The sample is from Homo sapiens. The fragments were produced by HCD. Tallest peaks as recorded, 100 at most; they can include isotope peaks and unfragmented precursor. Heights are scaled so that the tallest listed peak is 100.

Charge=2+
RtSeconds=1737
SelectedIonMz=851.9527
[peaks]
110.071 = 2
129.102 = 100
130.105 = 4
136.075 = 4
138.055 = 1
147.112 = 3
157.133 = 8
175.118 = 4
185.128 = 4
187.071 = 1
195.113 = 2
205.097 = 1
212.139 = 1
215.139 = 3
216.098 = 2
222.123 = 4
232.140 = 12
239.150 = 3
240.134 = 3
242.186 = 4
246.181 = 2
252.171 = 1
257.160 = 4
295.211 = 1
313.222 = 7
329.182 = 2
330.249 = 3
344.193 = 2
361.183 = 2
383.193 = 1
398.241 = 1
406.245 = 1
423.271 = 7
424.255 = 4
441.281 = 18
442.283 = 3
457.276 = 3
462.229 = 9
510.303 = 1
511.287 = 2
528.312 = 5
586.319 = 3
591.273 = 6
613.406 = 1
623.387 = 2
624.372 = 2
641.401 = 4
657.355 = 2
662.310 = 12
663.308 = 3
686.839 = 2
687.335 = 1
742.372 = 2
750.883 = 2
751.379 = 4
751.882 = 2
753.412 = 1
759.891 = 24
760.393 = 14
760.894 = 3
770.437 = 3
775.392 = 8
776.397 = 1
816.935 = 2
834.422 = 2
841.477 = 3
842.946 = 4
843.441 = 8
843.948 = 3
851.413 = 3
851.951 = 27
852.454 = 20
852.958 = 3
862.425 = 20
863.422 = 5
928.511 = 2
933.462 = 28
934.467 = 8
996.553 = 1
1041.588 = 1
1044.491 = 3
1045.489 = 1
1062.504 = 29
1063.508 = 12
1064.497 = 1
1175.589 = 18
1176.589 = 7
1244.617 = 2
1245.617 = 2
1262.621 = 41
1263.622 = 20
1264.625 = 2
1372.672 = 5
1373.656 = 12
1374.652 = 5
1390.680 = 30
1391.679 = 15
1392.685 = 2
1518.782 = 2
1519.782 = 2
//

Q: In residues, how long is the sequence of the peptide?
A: The peptide is 16 residues long.

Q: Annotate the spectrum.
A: 175.118 is y1 +R, 232.140 is y2 +G, 361.183 is y3 +E, 462.229 is y4 +T, 591.273 is y5 +E, 662.310 is y6 +A, 775.392 is y7 +L, 862.425 is y8 +S, 933.462 is y9 +A, 1062.504 is y10 +E, 1175.589 is y11 +L, 1262.621 is y12 +S, 1390.680 is y13 +Q, 1518.782 is y14 +K, 759.891 is y14++, 185.128 is b2 +AL, 313.222 is b3 +K, 441.281 is b4 +Q, 528.312 is b5 +S, 641.401 is b6 +L, 770.437 is b7 +E, 841.477 is b8 +A, 928.511 is b9 +S, 1041.588 is b10 +L, 1044.491 is y10-H2O, 1244.617 is y12-H2O, 1372.672 is y13-H2O, 1373.656 is y13-NH3, 686.839 is y13-H2O++, 750.883 is y14-H2O++, 751.379 is y14-NH3++, 295.211 is b3-H2O, 423.271 is b4-H2O, 424.255 is b4-NH3, 510.303 is b5-H2O, 511.287 is b5-NH3, 623.387 is b6-H2O, 624.372 is b6-NH3, 753.412 is b7-NH3, 157.133 is a2, 613.406 is a6, 842.946 is prec-H2O++, 843.441 is prec-NH3++, 851.951 is prec++, 187.071 is int(EG), 216.098 is int(QS), 242.186 is int(LK), 257.160 is int(KQ), 329.182 is int(QSL), 344.193 is int(KQS), 457.276 is int(LKQS), 442.283 is b4 13C, 663.308 is y6 13C, 687.335 is y13-H2O++ 13C, 751.882 is y14-NH3++ 13C, 760.393 is y14++ 13C, 760.894 is y14++ 13C2, 776.397 is y7 13C, 843.948 is prec-NH3++ 13C, 852.454 is prec++ 13C, 852.958 is prec++ 13C2, 863.422 is y8 13C, 934.467 is y9 13C, 1045.489 is y10-H2O 13C, 1063.508 is y10 13C, 1176.589 is y11 13C, 1245.617 is y12-H2O 13C, 1263.622 is y12 13C, 1264.625 is y12 13C2, 1374.652 is y13-NH3 13C, 1391.679 is y13 13C, 1392.685 is y13 13C2, 1519.782 is y14 13C

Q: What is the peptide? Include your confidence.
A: ALKQSLEASLAETEGR [confident]

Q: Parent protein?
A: Keratin, type I cytoskeletal 10 (KRT10, P13645), residues 384 to 399.

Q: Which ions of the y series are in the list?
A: y1, y2, y3, y4, y5, y6, y7, y8, y9, y10, y11, y12, y13 and y14.

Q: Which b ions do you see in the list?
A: b2, b3, b4, b5, b6, b7, b8, b9 and b10.